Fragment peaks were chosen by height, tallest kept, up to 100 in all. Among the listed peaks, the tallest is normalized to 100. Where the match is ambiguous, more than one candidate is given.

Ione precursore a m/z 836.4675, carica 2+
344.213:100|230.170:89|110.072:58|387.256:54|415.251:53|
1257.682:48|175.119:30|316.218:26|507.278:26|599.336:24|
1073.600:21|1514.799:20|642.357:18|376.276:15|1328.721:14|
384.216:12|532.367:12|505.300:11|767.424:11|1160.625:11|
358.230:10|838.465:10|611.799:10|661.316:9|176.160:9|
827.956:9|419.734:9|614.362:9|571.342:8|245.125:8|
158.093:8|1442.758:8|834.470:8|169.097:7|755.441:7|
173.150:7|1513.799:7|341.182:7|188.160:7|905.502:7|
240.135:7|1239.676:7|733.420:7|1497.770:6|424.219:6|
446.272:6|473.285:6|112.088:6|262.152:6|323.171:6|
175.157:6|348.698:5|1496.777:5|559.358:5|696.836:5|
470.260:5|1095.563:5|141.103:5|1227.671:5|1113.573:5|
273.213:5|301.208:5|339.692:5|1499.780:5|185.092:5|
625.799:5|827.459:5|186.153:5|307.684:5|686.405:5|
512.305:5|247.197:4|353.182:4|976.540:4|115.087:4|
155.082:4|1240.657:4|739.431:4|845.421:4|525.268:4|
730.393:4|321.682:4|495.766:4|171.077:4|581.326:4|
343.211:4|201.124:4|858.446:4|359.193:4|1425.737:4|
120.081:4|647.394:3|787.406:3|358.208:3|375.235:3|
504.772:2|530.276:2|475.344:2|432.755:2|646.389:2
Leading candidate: [TMT6plex]-NAPSPAATSSLAISR
How sure: 0.99
Modifications: a TMT 6/10/11-plex tag on the N-terminus | Theoretical neutral mass: 1670.9154 Da | Error: +3.0 ppm | Matched intensity: 62% | Bonds covered: 14 of 14 | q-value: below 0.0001 | From protein: L-2-hydroxyglutarate dehydrogenase, mitochondrial (L2hgdh, Q91YP0) | Species: Mus musculus | Measured neutral mass: 1670.920 Da | Order taken from the database: none
Fragment assignments:
m/z 175.119: y1
m/z 262.152: y2
m/z 375.235: y3
m/z 446.272: y4
m/z 559.358: y5
m/z 646.389: y6
m/z 733.420: y7
m/z 834.470: y8
m/z 905.502: y9
m/z 976.540: y10
m/z 1073.600: y11
m/z 1160.625: y12
m/z 1257.682: y13
m/z 1328.721: y14
m/z 344.213: b1
m/z 415.251: b2
m/z 512.305: b3
m/z 599.336: b4
m/z 767.424: b6
m/z 838.465: b7
m/z 1113.573: b10
m/z 158.093: y1-NH3
m/z 245.125: y2-NH3
m/z 358.208: y3-NH3
m/z 1239.676: y13-H2O
m/z 1240.657: y13-NH3
m/z 581.326: b4-H2O
m/z 1095.563: b10-H2O
m/z 316.218: a1
m/z 387.256: a2
m/z 571.342: a4
m/z 739.431: a6
m/z 827.459: precursor-H2O^2+
m/z 827.956: precursor-NH3^2+
m/z 141.103: internal-AP-CO
m/z 169.097: internal-AP
m/z 185.092: internal-PS
m/z 201.124: internal-SL
m/z 240.135: internal-PAA
m/z 341.182: internal-PAAT
m/z 353.182: internal-APSP
m/z 359.193: internal-SSLA
m/z 424.219: internal-PSPAA
m/z 525.268: internal-PSPAAT
m/z 112.088: imm. R-NH3
m/z 230.170: tag ion

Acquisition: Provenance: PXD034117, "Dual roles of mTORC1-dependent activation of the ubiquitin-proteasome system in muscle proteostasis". Taxonomy: Mus musculus. The sample: material: skeletal muscle. Digestion was done with trypsin. The mass spectrometer was Q Exactive HF.